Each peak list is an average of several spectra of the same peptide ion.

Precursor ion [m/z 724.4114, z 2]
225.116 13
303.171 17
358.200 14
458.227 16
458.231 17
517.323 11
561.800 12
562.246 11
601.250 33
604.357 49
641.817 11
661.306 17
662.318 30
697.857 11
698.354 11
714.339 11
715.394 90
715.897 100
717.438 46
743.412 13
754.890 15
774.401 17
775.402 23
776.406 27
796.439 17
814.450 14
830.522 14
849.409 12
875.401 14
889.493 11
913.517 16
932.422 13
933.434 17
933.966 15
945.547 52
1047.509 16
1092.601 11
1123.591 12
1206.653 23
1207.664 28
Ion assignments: {"y5": 517.323, "y6": 604.357, "y7": 717.438, "y8": 830.522, "y9": 945.547, "y12": 1206.653, "b6-NH3": 601.250, "b7-NH3": 714.339, "precursor-H2O++": 715.394, "precursor-H2O++ iso1": 715.897, "y12 iso1": 1207.664}
Best hit: QLGGFDLLSSLGLK
Assignment confidence: 0.99
Matched intensity: 51%; Bonds covered: 6 of 13

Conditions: Species sampled: Zea mays. Dissociation method: CID.